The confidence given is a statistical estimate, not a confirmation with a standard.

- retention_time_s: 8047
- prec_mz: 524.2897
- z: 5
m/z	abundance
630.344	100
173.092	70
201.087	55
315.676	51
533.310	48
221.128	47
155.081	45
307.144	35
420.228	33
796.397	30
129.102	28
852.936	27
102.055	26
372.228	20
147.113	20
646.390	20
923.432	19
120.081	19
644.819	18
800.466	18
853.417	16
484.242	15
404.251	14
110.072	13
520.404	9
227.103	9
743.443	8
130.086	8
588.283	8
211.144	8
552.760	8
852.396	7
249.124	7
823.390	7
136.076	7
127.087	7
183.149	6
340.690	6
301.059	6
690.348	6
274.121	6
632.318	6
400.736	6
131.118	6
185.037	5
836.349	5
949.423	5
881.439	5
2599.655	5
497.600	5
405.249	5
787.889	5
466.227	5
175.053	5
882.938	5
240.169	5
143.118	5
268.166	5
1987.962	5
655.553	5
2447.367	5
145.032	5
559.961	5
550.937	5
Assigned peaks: 110.07 H immonium, 129.10 y1-H2O, 130.09 y1-NH3, 136.08 Y immonium, 147.11 y1, 268.17 internal IGP, 307.14 y2, 372.23 y6++, 400.74 y7++, 420.23 y3, 533.31 y4, 632.32 b11++, 646.39 y5, 743.44 y6, 787.89 b15-NH3++, 796.40 b15++, 800.47 y7, 852.40 b7, 852.94 b16++, 923.43 b8
Top candidate: IYHSHVDAPKDIASGLIGPLILC(+57.02)K, 0.99
Chemical formula: C119H193N31O33S | Share of listed intensity explained: 35% | Bond coverage: 12 of 23 | Source protein: Ceruloplasmin (Cp, Q61147) | Protein positions: 177-200 | Protein's organism: Mus musculus | Precursor neutral mass: 2616.412 Da

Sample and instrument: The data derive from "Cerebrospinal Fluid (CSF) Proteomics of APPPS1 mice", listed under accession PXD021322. Species: Mus musculus. The sample: material: cerebrospinal fluid; time: adult. The sample was digested using trypsin. MS instrument: Q Exactive | fragmentation: HCD.